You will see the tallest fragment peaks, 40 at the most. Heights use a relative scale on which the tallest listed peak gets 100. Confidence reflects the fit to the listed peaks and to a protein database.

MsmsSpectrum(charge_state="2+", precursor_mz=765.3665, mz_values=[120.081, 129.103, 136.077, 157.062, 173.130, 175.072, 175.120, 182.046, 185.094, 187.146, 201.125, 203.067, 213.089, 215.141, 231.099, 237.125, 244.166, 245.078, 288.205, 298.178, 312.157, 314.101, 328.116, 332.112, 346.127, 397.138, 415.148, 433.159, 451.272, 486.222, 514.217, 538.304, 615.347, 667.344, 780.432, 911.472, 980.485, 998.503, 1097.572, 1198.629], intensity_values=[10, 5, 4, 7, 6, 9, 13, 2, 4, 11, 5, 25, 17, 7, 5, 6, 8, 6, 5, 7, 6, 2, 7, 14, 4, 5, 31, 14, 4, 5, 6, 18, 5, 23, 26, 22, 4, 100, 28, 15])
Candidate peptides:
1. SDETVSMIESYLR, very strong, 99%
Modified residues: none; Theoretical neutral mass: 1528.7079 Da; Explained intensity: 83%; Backbone bonds with an ion: 11 of 12; Order not shown by the fragments: S1-D2
Labelled peaks: imm(Y) (136.077), TV-CO internal (173.130), a_2 (175.072), y_1 (175.120), TV internal (201.125), b_2 (203.067), ET-H2O internal (213.089), ET internal (231.099), DE internal (245.078), y_2 (288.205), b_3-H2O (314.101), DET-H2O internal (328.116), b_3 (332.112), DET internal (346.127), b_4-H2O (415.148), b_4 (433.159), y_3 (451.272), b_5-H2O (514.217), y_4 (538.304), y_5 (667.344), y_6 (780.432), y_7 (911.472), y_8-H2O (980.485), y_8 (998.503), y_9 (1097.572), y_10 (1198.629)

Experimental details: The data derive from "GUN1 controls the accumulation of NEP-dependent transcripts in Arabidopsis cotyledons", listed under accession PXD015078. The sample derives from Arabidopsis thaliana. The enzyme used for digestion was trypsin. Spectrometer: Q Exactive.